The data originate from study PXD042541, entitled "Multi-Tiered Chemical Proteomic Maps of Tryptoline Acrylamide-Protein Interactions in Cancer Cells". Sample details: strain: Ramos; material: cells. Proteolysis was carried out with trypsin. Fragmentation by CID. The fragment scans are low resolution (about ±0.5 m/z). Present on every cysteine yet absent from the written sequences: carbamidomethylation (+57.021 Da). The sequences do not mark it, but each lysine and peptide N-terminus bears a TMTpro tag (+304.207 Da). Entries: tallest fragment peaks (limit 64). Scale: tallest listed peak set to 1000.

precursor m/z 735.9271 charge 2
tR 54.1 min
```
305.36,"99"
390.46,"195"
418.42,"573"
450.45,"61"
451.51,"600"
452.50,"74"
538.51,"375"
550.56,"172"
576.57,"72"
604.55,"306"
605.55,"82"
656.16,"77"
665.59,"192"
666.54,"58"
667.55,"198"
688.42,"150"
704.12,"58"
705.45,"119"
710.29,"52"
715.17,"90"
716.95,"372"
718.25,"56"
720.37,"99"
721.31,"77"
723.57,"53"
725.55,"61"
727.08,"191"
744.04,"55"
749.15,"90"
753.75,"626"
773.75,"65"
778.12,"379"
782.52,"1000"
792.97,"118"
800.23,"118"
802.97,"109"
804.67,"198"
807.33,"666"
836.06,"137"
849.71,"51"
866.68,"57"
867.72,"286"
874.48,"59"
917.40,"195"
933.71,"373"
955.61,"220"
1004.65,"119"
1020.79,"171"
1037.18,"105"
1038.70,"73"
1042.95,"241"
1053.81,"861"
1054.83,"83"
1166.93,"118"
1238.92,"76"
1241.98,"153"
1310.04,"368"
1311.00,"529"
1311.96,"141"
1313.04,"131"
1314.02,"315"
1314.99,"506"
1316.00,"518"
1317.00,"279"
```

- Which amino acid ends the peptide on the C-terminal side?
  Lysine, i.e. K.

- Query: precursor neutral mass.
  The value is 1469.840 Da, the product of (m/z − 1.00728) and 2.

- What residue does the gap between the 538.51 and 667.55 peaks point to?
  Peak-to-peak difference 129.04; matches glutamate (E), residue mass 129.04.

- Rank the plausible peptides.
  LWEAESK (high, 90%)

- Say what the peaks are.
  451.51 is y1, 538.51 is y2, 667.55 is y3, 867.72 is y5, 1053.81 is y6, 418.42 is b1, 604.55 is b2, 804.67 is b4, 933.71 is b5, 1020.79 is b6, 849.71 is y5-H2O, 390.46 is a1, 576.57 is a2, 705.45 is a3, 727.08 is precursor-H2O^2, 452.50 is y1 13C, 605.55 is b2 13C, 1054.83 is y6 13C